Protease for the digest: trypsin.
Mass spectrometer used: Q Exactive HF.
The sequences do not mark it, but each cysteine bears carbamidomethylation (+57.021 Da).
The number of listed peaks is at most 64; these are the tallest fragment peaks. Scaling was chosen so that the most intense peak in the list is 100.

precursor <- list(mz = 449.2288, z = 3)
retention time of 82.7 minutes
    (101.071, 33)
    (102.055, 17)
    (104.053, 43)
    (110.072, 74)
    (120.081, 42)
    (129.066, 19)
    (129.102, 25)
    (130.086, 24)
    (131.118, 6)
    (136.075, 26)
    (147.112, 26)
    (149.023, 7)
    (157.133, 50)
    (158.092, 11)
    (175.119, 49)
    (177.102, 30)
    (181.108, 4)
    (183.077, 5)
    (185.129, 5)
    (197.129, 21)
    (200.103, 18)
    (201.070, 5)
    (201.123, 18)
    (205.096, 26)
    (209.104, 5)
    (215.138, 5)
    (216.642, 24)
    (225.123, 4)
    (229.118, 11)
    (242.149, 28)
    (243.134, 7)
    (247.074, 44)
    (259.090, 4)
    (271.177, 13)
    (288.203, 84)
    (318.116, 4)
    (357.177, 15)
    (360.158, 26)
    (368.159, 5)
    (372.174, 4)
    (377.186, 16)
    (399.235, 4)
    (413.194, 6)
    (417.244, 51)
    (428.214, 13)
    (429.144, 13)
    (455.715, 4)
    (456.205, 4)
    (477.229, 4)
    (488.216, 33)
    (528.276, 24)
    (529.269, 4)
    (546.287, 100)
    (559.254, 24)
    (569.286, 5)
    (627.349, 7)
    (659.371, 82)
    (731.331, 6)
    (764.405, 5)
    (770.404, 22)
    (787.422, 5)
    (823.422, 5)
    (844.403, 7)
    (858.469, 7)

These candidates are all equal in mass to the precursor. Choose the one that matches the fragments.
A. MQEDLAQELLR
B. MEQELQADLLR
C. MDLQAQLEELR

Option C: MDLQAQLEELR. Matched b and y ions: 2 for A, 2 for B and 11 for C.

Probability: 99%
Explained peaks:
546.287: y4
288.203: y2
659.371: y5
417.244: y3
175.119: y1
247.074: b2
104.053: M immonium
101.071: Q immonium
488.216: b4
242.149: internal LQ
360.158: b3
559.254: b5
528.276: y4-H2O
770.404: y6-NH3
200.103: internal QA
201.123: internal DL-CO
102.055: E immonium
357.177: internal DLQ
428.214: internal DLQA
271.177: y2-NH3
158.092: y1-NH3
229.118: internal DL
243.134: internal LE
858.469: y7
215.138: internal LE-CO
787.422: y6
399.235: y3-H2O
259.090: internal EE
372.174: internal LEE
225.123: internal LE-H2O